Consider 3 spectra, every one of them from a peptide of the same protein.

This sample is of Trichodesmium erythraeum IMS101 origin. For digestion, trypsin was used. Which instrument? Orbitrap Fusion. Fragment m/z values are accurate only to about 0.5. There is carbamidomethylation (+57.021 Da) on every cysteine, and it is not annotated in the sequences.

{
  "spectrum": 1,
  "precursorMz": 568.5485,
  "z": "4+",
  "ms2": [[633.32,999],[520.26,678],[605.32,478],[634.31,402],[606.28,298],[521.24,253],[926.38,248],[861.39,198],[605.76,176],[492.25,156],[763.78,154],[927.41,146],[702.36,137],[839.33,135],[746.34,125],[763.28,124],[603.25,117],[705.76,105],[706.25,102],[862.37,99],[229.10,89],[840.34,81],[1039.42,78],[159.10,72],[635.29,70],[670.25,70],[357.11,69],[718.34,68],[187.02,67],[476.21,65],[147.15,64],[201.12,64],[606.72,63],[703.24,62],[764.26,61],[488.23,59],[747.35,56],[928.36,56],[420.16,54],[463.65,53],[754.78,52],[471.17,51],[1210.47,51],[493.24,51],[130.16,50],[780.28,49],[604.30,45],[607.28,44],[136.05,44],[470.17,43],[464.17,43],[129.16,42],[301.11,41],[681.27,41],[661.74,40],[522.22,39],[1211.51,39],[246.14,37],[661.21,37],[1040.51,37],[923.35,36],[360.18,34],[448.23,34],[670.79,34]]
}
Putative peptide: RVTYIIDAEGNISHVDQNVK
Certainty: 99%
Other possibilities: nothing close
Interpreted peaks:
ion	m/z
y1	147.15
y2	246.14
y3	360.18
y4	488.23
y5	603.25
y6	702.36
y7	839.33
y7++	420.16
y8	926.38
y8++	463.65
y9	1039.42
y11	1210.47
y11++	605.76
y12++	670.25
y13++	706.25
y14++	763.78
b3	357.11
b4	520.26
b5	633.32
b6	746.34
b7	861.39
y2-NH3	229.10
y4-H2O	470.17
a4	492.25
a6	718.34
imm(Y)	136.05
b4 isotope	521.24
y5 isotope	604.30
b5 isotope	634.31
y6 isotope	703.24
b6 isotope	747.35
y7 isotope	840.34
b7 isotope	862.37
y8 isotope	927.41
y9 isotope	1040.51
y11 isotope	1211.51

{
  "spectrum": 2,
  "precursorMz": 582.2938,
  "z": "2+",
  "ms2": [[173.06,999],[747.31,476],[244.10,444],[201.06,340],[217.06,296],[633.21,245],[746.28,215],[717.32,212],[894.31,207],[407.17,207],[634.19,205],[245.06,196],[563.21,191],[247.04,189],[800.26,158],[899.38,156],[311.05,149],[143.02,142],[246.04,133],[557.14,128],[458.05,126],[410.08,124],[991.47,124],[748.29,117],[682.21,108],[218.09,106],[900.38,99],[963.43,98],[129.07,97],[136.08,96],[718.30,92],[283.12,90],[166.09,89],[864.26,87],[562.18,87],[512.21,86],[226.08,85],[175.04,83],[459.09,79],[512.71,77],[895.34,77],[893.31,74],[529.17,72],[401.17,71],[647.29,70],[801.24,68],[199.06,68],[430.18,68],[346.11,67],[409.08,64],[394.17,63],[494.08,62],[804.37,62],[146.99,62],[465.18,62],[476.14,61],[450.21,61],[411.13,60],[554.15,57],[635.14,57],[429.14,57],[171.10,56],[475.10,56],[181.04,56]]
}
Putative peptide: TVVM(ox)YFYPK
Certainty: 99%
Other possibilities: nothing close
Interpreted peaks:
ion	m/z
y1	146.99
y2	244.10
y3	407.17
y4	554.15
y5	717.32
y6	864.26
y7	963.43
b2	201.06
y1-H2O	129.07
y2-H2O	226.08
b4-H2O	429.14
a2	173.06
imm(Y)	136.08
y5 isotope	718.30

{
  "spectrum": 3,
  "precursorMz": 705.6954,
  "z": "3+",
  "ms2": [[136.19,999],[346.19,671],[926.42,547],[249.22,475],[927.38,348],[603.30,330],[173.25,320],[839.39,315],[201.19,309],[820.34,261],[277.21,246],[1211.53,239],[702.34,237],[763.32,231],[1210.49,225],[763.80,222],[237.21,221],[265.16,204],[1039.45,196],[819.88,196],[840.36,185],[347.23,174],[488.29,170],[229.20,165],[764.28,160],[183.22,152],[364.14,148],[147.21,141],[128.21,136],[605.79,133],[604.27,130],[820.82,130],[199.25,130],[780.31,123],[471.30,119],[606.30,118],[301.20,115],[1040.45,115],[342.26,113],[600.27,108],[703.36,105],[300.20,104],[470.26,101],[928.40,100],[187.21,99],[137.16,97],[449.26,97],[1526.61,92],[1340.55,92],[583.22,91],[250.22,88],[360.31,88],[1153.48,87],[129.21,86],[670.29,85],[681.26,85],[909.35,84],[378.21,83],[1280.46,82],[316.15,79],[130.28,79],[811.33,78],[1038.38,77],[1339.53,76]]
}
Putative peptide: VTYIIDAEGNISHVDQNVK
Certainty: 99%
Other possibilities: nothing close
Interpreted peaks:
ion	m/z
y1	147.21
y3	360.31
y4	488.29
y5	603.30
y6	702.34
y7	839.39
y8	926.42
y9	1039.45
y10	1153.48
y11	1210.49
y11++	605.79
y12	1339.53
y12++	670.29
y14++	763.32
y15++	820.34
b2	201.19
b3	364.14
y3-H2O	342.26
y4-H2O	470.26
y8-NH3	909.35
b3-H2O	346.19
a2	173.25
a4	449.26
y4-NH3 or y13+++	471.30
imm(Y)	136.19
y5 isotope	604.27
y6 isotope	703.36
y7 isotope	840.36
y8 isotope	927.38
y9 isotope	1040.45

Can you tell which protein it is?
thioredoxin-dependent peroxiredoxin (Tery_3959, Q10XN9).

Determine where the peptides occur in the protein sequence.
TVVMYFYPK (31-39), RVTYIIDAEGNISHVDQNVK (112-131), VTYIIDAEGNISHVDQNVK (113-131).

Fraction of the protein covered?
20% of the sequence (29 out of 146 residues).